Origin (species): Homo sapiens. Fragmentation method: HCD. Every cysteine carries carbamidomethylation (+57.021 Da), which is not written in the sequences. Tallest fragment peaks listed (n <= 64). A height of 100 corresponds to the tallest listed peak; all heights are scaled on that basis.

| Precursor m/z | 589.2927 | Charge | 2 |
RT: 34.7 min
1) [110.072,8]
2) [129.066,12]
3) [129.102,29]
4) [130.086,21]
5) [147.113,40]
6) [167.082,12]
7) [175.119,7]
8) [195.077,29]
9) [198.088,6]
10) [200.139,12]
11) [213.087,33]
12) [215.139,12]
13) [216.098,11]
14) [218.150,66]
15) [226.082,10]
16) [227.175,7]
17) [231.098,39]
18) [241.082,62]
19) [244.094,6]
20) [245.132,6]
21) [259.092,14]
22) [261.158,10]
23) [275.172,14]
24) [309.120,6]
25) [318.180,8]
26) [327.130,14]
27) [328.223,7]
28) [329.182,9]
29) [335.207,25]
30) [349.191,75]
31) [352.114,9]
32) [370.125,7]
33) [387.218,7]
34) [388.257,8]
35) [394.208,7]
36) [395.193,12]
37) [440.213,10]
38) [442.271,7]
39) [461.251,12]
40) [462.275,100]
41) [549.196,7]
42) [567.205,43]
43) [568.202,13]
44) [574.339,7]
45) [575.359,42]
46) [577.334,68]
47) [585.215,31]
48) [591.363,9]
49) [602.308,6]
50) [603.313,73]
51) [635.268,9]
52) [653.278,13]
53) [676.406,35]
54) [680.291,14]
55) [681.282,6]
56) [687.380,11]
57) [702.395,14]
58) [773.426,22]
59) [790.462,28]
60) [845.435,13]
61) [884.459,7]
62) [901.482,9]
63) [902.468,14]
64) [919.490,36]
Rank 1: EEENTILMAK
Estimated probability: 99%
Modifications: none; Molecular formula: C49H84N12O19S; Protein match: Interferon-inducible GTPase 5 (IRGC, Q6NXR0); Position in protein: 12-21; Neutral mass: 1176.571 Da
Labelled peaks:
1) [110.072,8] "unknown"
2) [129.066,12] "unknown"
3) [129.102,29] "y1-H2O"
4) [130.086,21] "y1-NH3"
5) [147.113,40] "y1"
6) [167.082,12] "unknown"
7) [175.119,7] "unknown"
8) [195.077,29] "unknown"
9) [198.088,6] "internal NT-H2O"
10) [200.139,12] "y2-H2O"
11) [213.087,33] "unknown"
12) [215.139,12] "internal TI"
13) [216.098,11] "internal NT"
14) [218.150,66] "y2"
15) [226.082,10] "internal EN-H2O"
16) [227.175,7] "internal IL"
17) [231.098,39] "a2"
18) [241.082,62] "b2-H2O"
19) [244.094,6] "internal EN"
20) [245.132,6] "internal LM"
21) [259.092,14] "b2"
22) [261.158,10] "unknown"
23) [275.172,14] "unknown"
24) [309.120,6] "unknown"
25) [318.180,8] "unknown"
26) [327.130,14] "unknown"
27) [328.223,7] "internal TIL"
28) [329.182,9] "internal NTI"
29) [335.207,25] "unknown"
30) [349.191,75] "y3"
31) [352.114,9] "unknown"
32) [370.125,7] "b3-H2O"
33) [387.218,7] "y7-NH3²⁺"
34) [388.257,8] "unknown"
35) [394.208,7] "unknown"
36) [395.193,12] "unknown"
37) [440.213,10] "unknown"
38) [442.271,7] "unknown"
39) [461.251,12] "unknown"
40) [462.275,100] "y4"
41) [549.196,7] "unknown"
42) [567.205,43] "unknown"
43) [568.202,13] "unknown"
44) [574.339,7] "unknown"
45) [575.359,42] "y5"
46) [577.334,68] "unknown"
47) [585.215,31] "b5-H2O"
48) [591.363,9] "unknown"
49) [602.308,6] "unknown"
50) [603.313,73] "unknown"
51) [635.268,9] "unknown"
52) [653.278,13] "unknown"
53) [676.406,35] "y6"
54) [680.291,14] "unknown"
55) [681.282,6] "unknown"
56) [687.380,11] "unknown"
57) [702.395,14] "unknown"
58) [773.426,22] "y7-NH3"
59) [790.462,28] "unknown"
60) [845.435,13] "unknown"
61) [884.459,7] "unknown"
62) [901.482,9] "y8-H2O"
63) [902.468,14] "y8-NH3"
64) [919.490,36] "y8"